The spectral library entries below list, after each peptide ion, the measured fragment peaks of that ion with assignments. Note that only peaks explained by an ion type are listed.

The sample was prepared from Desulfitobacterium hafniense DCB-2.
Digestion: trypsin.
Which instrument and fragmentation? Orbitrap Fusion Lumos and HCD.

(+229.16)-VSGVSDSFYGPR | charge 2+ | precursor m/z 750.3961
120.082;10 Imm-F
136.077;11 Imm-Y
175.120;6 y1+
230.172;100 cleaved tag
255.147;16 y2-NH3+
272.174;5 y2+
301.246;17 a1+
312.169;20 y3-NH3+
329.196;5 y3+
329.242;10 b1+
416.274;7 b2+
473.296;7 b3+
475.234;7 y4-NH3+
492.263;5 y4+
544.370;6 a4+
572.366;9 b4+
726.363;45 y6+
774.426;29 b6+
843.448;6 b7-H2O+
861.459;13 b7+
980.533;11 a8+
990.515;5 b8-H2O+
1008.528;11 b8+
1084.515;10 y10+
1171.547;28 y11+
Conf.: 99%